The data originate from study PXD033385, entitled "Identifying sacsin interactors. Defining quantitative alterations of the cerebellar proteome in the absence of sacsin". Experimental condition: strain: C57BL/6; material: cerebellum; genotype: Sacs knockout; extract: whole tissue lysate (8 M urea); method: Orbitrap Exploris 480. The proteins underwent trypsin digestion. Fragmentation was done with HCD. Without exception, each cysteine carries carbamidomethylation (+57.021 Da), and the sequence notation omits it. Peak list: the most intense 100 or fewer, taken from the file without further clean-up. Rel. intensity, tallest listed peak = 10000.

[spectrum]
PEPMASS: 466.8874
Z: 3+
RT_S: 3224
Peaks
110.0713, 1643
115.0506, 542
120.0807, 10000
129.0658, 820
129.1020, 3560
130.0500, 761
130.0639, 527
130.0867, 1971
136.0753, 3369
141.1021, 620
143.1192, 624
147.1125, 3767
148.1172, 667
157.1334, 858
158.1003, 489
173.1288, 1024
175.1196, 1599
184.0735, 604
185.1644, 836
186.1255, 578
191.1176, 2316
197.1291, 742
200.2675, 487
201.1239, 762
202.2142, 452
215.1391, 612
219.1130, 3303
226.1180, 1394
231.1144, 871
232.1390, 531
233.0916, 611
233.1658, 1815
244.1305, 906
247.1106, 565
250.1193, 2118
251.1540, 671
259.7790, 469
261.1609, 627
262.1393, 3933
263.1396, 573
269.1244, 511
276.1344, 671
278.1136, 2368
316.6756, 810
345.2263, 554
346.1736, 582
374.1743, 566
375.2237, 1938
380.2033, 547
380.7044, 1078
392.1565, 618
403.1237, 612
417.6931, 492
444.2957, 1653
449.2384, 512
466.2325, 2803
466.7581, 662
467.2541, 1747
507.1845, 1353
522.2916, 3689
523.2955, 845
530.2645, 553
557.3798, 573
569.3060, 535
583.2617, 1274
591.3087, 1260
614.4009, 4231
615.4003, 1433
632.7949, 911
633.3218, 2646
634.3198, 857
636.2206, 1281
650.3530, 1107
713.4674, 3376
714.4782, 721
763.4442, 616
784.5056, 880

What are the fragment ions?
147.1125 (y1+ +K), 262.1393 (y2+ +D), 375.2237 (y3+ +L), 522.2916 (y4+ +F), 650.3530 (y5+ +Q), 763.4442 (y6+ +L), 278.1136 (b2+ +NY), 392.1565 (b3+ +N), 507.1845 (b4+ +D), 636.2206 (b5+ +E), 129.1020 (y1-H2O+), 130.0867 (y1-NH3+), 244.1305 (y2-H2O+), 633.3218 (y5-NH3+), 316.6756 (y5-H2O++), 250.1193 (a2+), 233.1658 (internal-FL-CO), 261.1609 (internal-FL), 276.1344 (internal-QF), 120.0807 (Imm-F), 136.0753 (Imm-Y), 148.1172 (y1+ isotope), 263.1396 (y2+ isotope), 523.2955 (y4+ isotope), 634.3198 (y5-NH3+ isotope)

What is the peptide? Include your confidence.
NYNDELQFLDK, high

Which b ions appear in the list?
b2, b3, b4 and b5.

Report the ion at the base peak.
You are looking at Imm-F at m/z 120.0807, which corresponds to the immonium ion of phenylalanine.

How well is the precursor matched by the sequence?
Against the calculated m/z of 466.8894, the error is -4.2 ppm.

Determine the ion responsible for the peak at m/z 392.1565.
The peak at m/z 392.1565 is assigned to b3+, which represents the first 3 residues (NYN), charge 1+.